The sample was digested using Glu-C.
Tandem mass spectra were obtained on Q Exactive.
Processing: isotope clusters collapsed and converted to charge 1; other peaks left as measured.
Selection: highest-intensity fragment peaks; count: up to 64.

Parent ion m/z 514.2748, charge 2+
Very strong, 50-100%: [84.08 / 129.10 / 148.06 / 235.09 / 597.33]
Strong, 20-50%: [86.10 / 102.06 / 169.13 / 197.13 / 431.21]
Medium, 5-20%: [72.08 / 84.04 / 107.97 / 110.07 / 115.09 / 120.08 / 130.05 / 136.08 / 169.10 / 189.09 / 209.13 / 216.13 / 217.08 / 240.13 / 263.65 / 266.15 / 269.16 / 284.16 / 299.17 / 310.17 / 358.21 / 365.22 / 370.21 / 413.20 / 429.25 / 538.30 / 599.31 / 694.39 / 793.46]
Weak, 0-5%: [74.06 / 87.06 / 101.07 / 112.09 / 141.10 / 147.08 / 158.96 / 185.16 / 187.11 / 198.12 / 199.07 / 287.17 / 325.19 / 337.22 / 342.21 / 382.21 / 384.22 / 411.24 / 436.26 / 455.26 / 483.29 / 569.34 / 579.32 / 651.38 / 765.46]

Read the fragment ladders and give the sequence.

The neutral mass is 1026.535 Da for the 2+ precursor at m/z 514.2748.

In the y series, reading runs from the C-terminus and begins at water plus a proton (19.018):
y1 148.06: +129.04 = E
y2 235.09: +87.03 = S
y4 431.21: +196.12 = a gap that could be P + V
y6 599.31: +168.10 = a gap that could be A + P
Remainder from the last y ion to MH+: 428.23 = residues left unassigned

b ions, from the N-terminus, starting at a proton (1.007):
b2 216.13: +215.12 = a gap that could be K + S
b3 287.17: +71.04 = A
b4 358.21: +71.04 = A
b5 429.25: +71.04 = A
b7 597.33: +168.08 = a gap that could be A + P
b8 694.39: +97.06 = P
b9 793.46: +99.07 = V
The last b ion falls 216.07 short of MH+ minus water, which corresponds to a gap that could be D + T, or E + S

The steps fix [215.12]AAA[168.08]PVSE, where a mass stands for residues that they leave open.

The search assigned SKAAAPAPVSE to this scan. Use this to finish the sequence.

Gap 215.12 -> SK (215.127)
Gap 168.08 -> PA (168.090)
Calculated mass 1026.535 Da; observed 1026.535 Da.

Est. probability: 0.99
What each peak is:
235.09 → y2
84.08 → immonium K-NH3
148.06 → y1
597.33 → b7
431.21 → y4
197.13 → internal-PV
169.13 → internal-PV-CO
102.06 → immonium E
217.08 → y2-H2O
72.08 → immonium V
84.04 → immonium E-H2O
429.25 → b5
130.05 → y1-H2O
284.16 → internal-PVS
793.46 → b9
694.39 → b8
169.10 → internal-AP
266.15 → internal-PAP
216.13 → b2
299.17 → b7++
413.20 → y4-H2O
358.21 → b4
263.65 → b6++
365.22 → internal-PAPV
240.13 → internal-AAP
599.31 → y6
269.16 → b3-H2O
569.34 → a7
141.10 → internal-AP-CO
198.12 → b2-H2O
342.21 → internal-KAAA
411.24 → b5-H2O
187.11 → internal-VS
287.17 → b3
579.32 → b7-H2O
765.46 → a9